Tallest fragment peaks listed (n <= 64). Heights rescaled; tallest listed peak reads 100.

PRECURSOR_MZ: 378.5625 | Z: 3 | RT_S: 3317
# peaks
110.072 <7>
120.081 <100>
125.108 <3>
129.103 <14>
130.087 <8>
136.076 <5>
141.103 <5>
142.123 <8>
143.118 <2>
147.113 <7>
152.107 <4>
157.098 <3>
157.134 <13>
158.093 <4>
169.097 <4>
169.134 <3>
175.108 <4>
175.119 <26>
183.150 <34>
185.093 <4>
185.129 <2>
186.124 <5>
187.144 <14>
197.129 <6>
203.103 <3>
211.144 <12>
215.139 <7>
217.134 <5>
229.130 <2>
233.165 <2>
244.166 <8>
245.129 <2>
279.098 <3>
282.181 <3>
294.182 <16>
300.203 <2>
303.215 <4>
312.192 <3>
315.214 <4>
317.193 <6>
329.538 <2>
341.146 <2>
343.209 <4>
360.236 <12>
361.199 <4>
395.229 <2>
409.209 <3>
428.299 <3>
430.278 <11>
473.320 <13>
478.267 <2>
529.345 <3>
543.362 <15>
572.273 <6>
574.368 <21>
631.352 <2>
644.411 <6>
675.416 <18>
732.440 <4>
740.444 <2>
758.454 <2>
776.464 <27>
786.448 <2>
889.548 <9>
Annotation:
175.119 → y1 +R
360.236 → y2 +K[Carbamidomethyl]
473.320 → y3 +L
574.368 → y4 +T
675.416 → y5 +T
776.464 → y6 +T
889.548 → y7 +L
329.538 → y8+++ +P
245.129 → b2 +FP
158.093 → y1-NH3
343.209 → y2-NH3
758.454 → y6-H2O
217.134 → a2
175.108 → int(TT-CO)
183.150 → int(PL-CO)
185.093 → int(TT-H2O)
187.144 → int(LT-CO)
197.129 → int(LT-H2O)
203.103 → int(TT)
211.144 → int(PL)
215.139 → int(LT)
294.182 → int(PLT-H2O)
312.192 → int(PLT)
120.081 → imm F
Top hit: FPLTTTLK[Carbamidomethyl]R [75%]; else other [25%]
Precursor neutral mass: 1132.666 Da

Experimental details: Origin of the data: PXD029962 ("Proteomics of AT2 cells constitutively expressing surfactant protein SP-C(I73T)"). Sample origin: Mus musculus. Sample conditions: strain: C57BL/6J; material: isolated lung alveolar type 2 cells; genotype: Sftpc I73T knock-in (I73T/CreERT). Proteins were subjected to digestion with trypsin. These are HCD spectra acquired on Q Exactive HF.